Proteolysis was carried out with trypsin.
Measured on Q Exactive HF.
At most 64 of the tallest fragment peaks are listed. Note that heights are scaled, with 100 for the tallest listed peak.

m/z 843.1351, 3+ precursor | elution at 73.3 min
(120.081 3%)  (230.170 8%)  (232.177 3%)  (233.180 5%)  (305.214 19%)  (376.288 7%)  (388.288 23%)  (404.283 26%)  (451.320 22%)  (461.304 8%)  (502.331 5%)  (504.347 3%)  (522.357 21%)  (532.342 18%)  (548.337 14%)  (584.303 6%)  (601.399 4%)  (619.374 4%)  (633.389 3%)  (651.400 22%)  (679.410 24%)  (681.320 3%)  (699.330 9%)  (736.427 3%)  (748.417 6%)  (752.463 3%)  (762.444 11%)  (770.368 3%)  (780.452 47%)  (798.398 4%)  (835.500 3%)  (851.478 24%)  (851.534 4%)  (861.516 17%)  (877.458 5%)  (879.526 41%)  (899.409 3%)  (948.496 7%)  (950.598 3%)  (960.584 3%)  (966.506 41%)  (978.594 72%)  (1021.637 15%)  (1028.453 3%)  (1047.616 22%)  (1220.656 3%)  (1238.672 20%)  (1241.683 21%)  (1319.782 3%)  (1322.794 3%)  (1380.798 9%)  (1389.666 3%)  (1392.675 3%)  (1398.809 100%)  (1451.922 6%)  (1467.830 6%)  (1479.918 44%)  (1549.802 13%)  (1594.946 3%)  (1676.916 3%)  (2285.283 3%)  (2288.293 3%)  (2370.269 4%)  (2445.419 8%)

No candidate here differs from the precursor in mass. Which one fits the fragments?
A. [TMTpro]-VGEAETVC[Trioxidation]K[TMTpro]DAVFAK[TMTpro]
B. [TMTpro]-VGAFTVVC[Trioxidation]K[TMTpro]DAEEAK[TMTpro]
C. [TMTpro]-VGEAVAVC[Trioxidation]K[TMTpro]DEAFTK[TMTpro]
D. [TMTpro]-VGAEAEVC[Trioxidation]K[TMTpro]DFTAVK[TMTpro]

[TMTpro]-VGAFTVVC[Trioxidation]K[TMTpro]DAEEAK[TMTpro] (B). b and y ions matched to peaks: 4 for A, 15 for B, 3 for C and 4 for D.

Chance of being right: 0.90
Labelled peaks: 451.32 y1, 522.36 y2, 651.40 y3, 851.48 y5, 966.51 y6, 1398.81 y7, 1549.80 y8, 404.28 b1, 461.30 b2, 532.34 b3, 679.41 b4, 780.45 b5, 879.53 b6, 978.59 b7, 1676.92 b10, 633.39 y3-18, 948.50 y6-18, 1380.80 y7-18, 762.44 b5-18, 861.52 b6-18, 960.58 b7-18, 376.29 a1, 504.35 a3, 752.46 a5, 851.53 a6, 950.60 a7, 548.34 int. K[TMTpro]D, 584.30 int. C[Trioxidation]K[TMTpro], 619.37 int. K[TMTpro]DA, 699.33 int. C[Trioxidation]K[TMTpro]D, 748.42 int. K[TMTpro]DAE, 770.37 int. C[Trioxidation]K[TMTpro]DA, 798.40 int. VC[Trioxidation]K[TMTpro]D, 120.08 imm(F), 305.21 tag ion